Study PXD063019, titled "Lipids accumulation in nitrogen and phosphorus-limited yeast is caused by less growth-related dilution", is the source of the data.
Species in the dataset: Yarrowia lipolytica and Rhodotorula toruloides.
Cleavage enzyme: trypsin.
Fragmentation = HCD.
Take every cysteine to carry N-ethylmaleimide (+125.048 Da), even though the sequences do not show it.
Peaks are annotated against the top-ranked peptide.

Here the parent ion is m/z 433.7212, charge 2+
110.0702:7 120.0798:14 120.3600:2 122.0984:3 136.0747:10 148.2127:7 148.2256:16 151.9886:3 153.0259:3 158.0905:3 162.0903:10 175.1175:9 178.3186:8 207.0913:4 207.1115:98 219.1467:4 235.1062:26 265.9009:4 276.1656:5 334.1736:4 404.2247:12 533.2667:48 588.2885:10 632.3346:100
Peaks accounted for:
120.0798 F immonium
158.0905 y1-NH3
175.1175 y1
207.1115 a2
235.1062 b2
276.1656 y2
334.1736 b3
404.2247 y3
533.2667 y4
632.3346 y5
Candidate: SFVEQTR
Reliability: 0.99
Elemental formula: C37H59N11O13 | Calculated mass: 865.4294 Da | Precursor error: -1.8 ppm | Backbone bonds with an ion: 5 of 6 | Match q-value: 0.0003